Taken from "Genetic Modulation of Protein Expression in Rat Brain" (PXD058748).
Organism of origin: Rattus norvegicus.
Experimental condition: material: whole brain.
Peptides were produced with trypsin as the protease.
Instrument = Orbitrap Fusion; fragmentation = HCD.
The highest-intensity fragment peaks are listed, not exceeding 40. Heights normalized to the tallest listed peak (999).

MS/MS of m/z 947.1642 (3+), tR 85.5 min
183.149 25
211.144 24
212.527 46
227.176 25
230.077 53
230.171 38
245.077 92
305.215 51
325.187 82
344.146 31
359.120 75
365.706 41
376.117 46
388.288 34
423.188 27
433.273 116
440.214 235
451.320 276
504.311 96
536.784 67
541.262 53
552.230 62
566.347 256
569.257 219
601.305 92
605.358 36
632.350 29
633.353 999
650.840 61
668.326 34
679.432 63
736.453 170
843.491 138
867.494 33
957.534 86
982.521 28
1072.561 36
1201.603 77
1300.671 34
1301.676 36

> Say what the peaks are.
y1 +K[+304.2071] at 451.320; y2 +D at 566.347; y3 +L at 679.432; y4 +G at 736.453; y5 +M at 867.494; y6 +D at 982.521; b1 +[+304.2071]-Q at 433.273; b2 +A at 504.311; b3 +E at 633.353; b5 +PL at 843.491; b6 +N at 957.534; b7 +D at 1072.561; b8 +E at 1201.603; b9 +V at 1300.671; a3 at 605.358; internal PL-CO at 183.149; internal PL at 211.144; internal LL at 227.176; internal ND at 230.077; internal DE at 245.077; internal PLN at 325.187; internal DEV at 344.146; internal NDE at 359.120; internal MED at 376.117; internal PLND at 440.214; internal PLNDE at 569.257; internal PLNDEV at 668.326; whole tag at 305.215; b9 13C at 1301.676

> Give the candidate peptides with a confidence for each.
[+304.2071]-QAEPLNDEVLLAMEDMGLDK[+304.2071]
Reliability: very strong

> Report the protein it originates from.
Serine/threonine-protein kinase SIK3 (Sik3, M0RD40), residues 341 to 360.

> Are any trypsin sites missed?
It has none.

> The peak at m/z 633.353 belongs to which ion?
The annotation at m/z 633.353 is b3, which stands for the first 3 residues (QAE), charge 1+.